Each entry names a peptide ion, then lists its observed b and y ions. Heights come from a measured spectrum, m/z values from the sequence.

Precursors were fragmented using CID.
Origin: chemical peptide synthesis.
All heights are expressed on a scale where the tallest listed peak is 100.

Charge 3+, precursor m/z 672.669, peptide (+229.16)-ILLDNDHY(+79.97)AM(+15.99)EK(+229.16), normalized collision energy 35
343.254 3 b1
376.276 8 y1
456.338 1 b2
505.318 5 y2
525.793 8 b7^2
552.243 11 y6^2
569.422 3 b3
609.757 2 y7^2
647.308 29 b8^2
652.354 100 y3
666.778 11 y8^2
682.826 3 b9^2
684.449 15 b4
723.391 9 y4
724.292 9 y9^2
756.344 5 b10^2
780.834 2 y10^2
798.492 3 b5
820.865 3 b11^2
837.376 4 y11^2
913.519 11 b6
966.421 5 y5

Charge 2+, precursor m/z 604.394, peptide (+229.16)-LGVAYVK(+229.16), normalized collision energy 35
343.254 23 b1
376.276 41 y1
400.276 29 b2
433.271 100 y6^2
475.344 26 y2
499.344 48 b3
570.381 36 b4
638.407 37 y3
709.445 71 y4
733.445 32 b5
808.513 12 y5
832.513 21 b6
865.534 62 y6

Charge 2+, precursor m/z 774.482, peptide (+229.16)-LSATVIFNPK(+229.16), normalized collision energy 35
343.254 17 b1
376.276 26 y1
430.286 14 b2
473.328 100 y2
501.323 10 b3
524.324 4 y7^2
559.842 25 y8^2
587.371 23 y3
602.371 31 b4
603.358 6 y9^2
701.440 54 b5
734.440 37 y4
814.524 56 b6
847.524 51 y5
946.592 18 y6
961.592 34 b7
1047.640 23 y7
1075.635 54 b8
1118.677 16 y8
1172.688 5 b9
1205.709 27 y9

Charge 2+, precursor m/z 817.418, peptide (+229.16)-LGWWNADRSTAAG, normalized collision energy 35
343.254 26 b1
400.276 23 b2
562.294 100 y6
586.355 45 b3
614.825 44 b8^2
646.294 1 y12^2
658.341 13 b9^2
677.321 25 y7
708.865 46 b10^2
744.383 81 b11^2
748.358 13 y8
772.434 31 b4
779.902 71 b12^2
862.401 21 y9
886.477 27 b5
957.514 21 b6
1048.481 37 y10
1072.541 100 b7
1228.642 1 b8
1234.560 13 y11
1291.581 54 y12
1416.722 1 b10

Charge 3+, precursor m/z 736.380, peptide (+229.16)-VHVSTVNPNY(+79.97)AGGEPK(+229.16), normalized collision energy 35
237.168 2 y2^2
358.711 1 y5^2
376.276 6 y1
377.226 2 b5^2
426.761 3 b6^2
473.328 67 y2
483.782 5 b7^2
515.744 1 y7^2
532.309 3 b8^2
565.366 1 b3
572.766 3 y8^2
589.330 11 b9^2
602.371 7 y3
621.292 32 y9^2
652.398 3 b4
659.393 14 y4
678.313 14 y10^2
710.845 41 b10^2
716.414 37 y5
727.848 14 y11^2
746.363 17 b11^2
753.446 3 b5
774.874 18 b12^2
778.371 1 y12^2
787.451 23 y6
803.385 13 b13^2
821.887 1 y13^2
852.514 15 b6
867.906 100 b14^2
916.432 2 b15^2
939.951 2 y15^2
966.557 28 b7
1030.481 4 y7
1144.524 2 y8
1241.577 1 y9